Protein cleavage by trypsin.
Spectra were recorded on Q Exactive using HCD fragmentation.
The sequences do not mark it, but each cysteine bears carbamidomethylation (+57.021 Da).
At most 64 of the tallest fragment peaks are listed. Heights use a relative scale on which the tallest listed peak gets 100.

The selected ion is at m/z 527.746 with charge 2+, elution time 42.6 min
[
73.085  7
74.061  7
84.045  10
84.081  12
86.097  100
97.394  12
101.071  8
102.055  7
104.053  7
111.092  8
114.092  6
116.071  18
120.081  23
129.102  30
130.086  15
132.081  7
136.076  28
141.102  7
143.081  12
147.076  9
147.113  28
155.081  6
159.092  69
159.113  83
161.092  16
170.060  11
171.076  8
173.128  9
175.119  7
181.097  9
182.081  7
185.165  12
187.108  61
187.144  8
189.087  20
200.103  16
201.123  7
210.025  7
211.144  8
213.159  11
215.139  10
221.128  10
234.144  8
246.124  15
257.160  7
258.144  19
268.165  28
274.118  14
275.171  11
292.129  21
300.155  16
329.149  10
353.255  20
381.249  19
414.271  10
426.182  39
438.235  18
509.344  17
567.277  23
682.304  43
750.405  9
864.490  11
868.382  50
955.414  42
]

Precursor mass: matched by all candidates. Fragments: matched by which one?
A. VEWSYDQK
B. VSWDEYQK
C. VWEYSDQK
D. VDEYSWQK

B, which is VSWDEYQK. The matched b and y ions number 3 for A, 8 for B, 3 for C and 3 for D.

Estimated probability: 99%
Fragment ions:
| m/z | ion |
|---|---|
| 159.113 | a2+ |
| 159.092 | Imm-W |
| 187.108 | b2+ |
| 868.382 | y6+ |
| 682.304 | y5+ |
| 955.414 | y7+ |
| 426.182 | y6-NH3++ |
| 129.102 | y1-H2O+ |
| 136.076 | Imm-Y |
| 147.113 | y1+ |
| 567.277 | y4+ |
| 292.129 | int YQ |
| 258.144 | y2-NH3+ |
| 438.235 | y3+ |
| 246.124 | int SW-CO |
| 130.086 | y1-NH3+ |
| 274.118 | int SW |
| 84.081 | Imm-K-NH3 |
| 275.171 | y2+ |
| 84.045 | Imm-E-H2O |
| 101.071 | Imm-Q |
| 102.055 | Imm-E |
| 257.160 | y2-H2O+ |